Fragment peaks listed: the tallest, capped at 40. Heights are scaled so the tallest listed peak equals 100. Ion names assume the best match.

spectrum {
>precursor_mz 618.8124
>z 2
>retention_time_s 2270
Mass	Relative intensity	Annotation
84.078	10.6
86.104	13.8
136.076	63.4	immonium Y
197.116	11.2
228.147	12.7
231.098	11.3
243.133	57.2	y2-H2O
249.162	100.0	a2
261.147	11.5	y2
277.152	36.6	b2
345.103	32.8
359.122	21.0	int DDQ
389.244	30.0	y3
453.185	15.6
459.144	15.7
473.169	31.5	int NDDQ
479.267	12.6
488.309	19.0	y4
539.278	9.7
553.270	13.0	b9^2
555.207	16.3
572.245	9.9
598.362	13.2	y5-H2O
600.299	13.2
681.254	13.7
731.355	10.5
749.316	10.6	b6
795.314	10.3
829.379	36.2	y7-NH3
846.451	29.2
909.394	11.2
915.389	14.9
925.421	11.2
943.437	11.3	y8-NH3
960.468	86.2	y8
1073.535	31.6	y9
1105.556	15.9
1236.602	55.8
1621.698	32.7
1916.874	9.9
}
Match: YLNDDQVKEL
Est. probability: 0.99
Formula: C54H85N13O20
Calculated monoisotopic mass: 1235.6034 Da
Error: +5.5 ppm
Taxon: Homo sapiens
Observed mass: 1235.610 Da

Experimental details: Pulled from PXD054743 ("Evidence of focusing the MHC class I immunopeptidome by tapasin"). Biological source: Homo sapiens. The study asks whether the peptide-editing chaperone tapasin focuses the MHC class I peptide repertoire toward high-affinity ligands. MHC class I peptides were eluted from 721.220 cells engineered to express tapasin and one of three closely related allomorphs: HLA-B*44:02 (tapasin dependent), HLA-B*44:05 (tapasin independent) or HLA-B*44:05 W147A (tapasin dependent). The peptides of each line were fractionated into pools and analysed by mass spectrometry. Non-denaturing cell lysis, MHC class I immunoaffinity purification with pan-HLA class I antibody W6/32, acid elution of peptides, fractionation into 9 peptide pools per line; DDA on a SCIEX TripleTOF 5600+. Experimental condition: strain: LCL 721.220; material: B-lymphoblast cell line; genotype: HLA-B*44:05 with tapasin; extract: MHC class I immunoaffinity purified peptides, acid eluted; fraction: 4. There was no protease digestion in this experiment. For these measurements the instrument was TripleTOF 5600.